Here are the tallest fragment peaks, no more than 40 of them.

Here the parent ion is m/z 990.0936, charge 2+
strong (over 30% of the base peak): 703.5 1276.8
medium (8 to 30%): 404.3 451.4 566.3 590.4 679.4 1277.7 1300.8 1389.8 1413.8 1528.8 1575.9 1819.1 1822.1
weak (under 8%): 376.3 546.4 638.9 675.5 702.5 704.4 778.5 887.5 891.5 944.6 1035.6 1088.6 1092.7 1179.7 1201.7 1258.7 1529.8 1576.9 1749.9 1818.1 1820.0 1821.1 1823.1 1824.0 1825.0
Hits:
1) (+304.21)-VWLPSGGSLVIDK(+304.21) (high)
Mods: a TMTpro tag on the N-terminus and a TMTpro tag on K13 | Monoisotopic mass: 1978.1748 Da | Error: -1.1 ppm | Residues whose order the peaks leave open: G7-S8
Explained peaks: a1 at 376.3 | b1 at 404.3 | y1 at 451.4 | y2 at 566.3 | b2 at 590.4 | y10 2+ at 638.9 | a3 at 675.5 | y3 at 679.4 | b3 at 703.5 | b3 13C at 704.4 | y4 at 778.5 | b5 at 887.5 | y5 at 891.5 | b6 at 944.6 | y7 at 1035.6 | b8 at 1088.6 | y8 at 1092.7 | y9 at 1179.7 | b9 at 1201.7 | y10-H2O at 1258.7 | y10 at 1276.8 | y10 13C at 1277.7 | b10 at 1300.8 | y11 at 1389.8 | b11 at 1413.8 | b12 at 1528.8 | b12 13C at 1529.8 | y12 at 1575.9 | y12 13C at 1576.9

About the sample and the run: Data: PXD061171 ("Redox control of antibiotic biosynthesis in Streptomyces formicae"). In terms of species, the sample is from Streptomyces formicae. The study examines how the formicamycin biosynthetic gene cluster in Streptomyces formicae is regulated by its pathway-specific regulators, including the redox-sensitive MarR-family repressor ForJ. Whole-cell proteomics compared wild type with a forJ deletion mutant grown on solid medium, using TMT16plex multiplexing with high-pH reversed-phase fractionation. Sample conditions: material: whole-cell biomass; medium: SFM agar; time: 5 days growth. Digestion of the proteins employed trypsin. For these measurements the instrument was Orbitrap Eclipse and fragmentation was done by CID. Expect fragment mass errors of up to 0.5 m/z.